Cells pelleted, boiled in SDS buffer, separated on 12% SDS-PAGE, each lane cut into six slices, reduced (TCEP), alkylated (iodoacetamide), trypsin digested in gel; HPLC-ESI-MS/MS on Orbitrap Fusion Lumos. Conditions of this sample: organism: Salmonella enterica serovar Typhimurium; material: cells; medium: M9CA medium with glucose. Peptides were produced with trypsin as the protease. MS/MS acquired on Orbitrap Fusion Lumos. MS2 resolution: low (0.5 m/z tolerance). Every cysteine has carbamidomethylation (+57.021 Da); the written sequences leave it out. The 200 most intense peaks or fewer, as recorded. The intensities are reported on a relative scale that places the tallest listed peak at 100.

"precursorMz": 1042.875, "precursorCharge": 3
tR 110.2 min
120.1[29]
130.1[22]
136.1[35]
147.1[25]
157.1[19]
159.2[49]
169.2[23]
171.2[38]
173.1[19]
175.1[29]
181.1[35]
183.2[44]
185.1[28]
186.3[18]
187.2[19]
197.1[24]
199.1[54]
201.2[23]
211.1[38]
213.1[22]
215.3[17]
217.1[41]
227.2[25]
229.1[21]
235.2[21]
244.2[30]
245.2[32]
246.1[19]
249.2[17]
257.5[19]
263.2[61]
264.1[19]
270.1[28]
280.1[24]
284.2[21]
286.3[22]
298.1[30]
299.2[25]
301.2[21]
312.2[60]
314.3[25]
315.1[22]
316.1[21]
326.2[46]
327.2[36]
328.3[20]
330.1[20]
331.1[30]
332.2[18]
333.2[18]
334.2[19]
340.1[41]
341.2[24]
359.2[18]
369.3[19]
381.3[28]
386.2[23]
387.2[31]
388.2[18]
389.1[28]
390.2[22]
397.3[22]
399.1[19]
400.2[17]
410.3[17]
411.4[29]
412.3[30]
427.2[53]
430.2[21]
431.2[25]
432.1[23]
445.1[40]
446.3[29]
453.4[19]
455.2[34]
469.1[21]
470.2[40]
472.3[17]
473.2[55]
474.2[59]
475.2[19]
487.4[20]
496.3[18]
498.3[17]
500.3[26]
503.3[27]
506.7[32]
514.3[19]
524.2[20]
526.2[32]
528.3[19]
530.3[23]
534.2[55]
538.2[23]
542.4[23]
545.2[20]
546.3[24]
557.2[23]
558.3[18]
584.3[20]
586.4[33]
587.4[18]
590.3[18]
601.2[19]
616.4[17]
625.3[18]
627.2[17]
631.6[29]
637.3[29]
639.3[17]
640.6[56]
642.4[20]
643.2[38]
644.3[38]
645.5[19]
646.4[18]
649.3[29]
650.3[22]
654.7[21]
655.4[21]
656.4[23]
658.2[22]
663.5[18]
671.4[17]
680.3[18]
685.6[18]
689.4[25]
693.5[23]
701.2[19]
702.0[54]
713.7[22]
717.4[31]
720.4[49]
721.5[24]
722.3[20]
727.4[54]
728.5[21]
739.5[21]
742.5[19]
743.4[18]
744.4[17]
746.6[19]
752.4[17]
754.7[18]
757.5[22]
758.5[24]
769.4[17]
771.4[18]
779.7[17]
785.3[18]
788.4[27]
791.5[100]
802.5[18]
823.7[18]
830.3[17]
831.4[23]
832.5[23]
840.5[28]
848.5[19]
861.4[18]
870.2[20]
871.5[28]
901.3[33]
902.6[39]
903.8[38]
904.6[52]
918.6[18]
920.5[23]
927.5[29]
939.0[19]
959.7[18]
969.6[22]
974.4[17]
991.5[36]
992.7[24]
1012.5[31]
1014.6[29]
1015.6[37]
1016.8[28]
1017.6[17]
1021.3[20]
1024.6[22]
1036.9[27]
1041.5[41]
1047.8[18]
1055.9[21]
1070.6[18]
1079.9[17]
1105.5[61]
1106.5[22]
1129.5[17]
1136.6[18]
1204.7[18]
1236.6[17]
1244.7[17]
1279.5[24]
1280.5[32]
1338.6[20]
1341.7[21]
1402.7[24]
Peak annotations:
  175.1 y1 +R
  534.2 y4 +LM(ox)V
  649.3 y5 +D
  720.4 y6 +A
  791.5 y7 +A
  904.6 y8 +I
  991.5 y9 +S
  1105.5 y10 +N
  1402.7 y13 +PTV
  702.0 y13++
  217.1 b2 +ES
  330.1 b3 +I
  445.1 b4 +D
  542.4 b5 +P
  655.4 b6 +I
  721.5 y6 isotope
  992.7 y9 isotope
  1106.5 y10 isotope
Best match: ESIDPIEAIRPAW(diox)LTPTVNSIAADLM(ox)VR
How sure: very low, 35%
Lower-ranked matches: none
Neutral mass: 3125.603 Da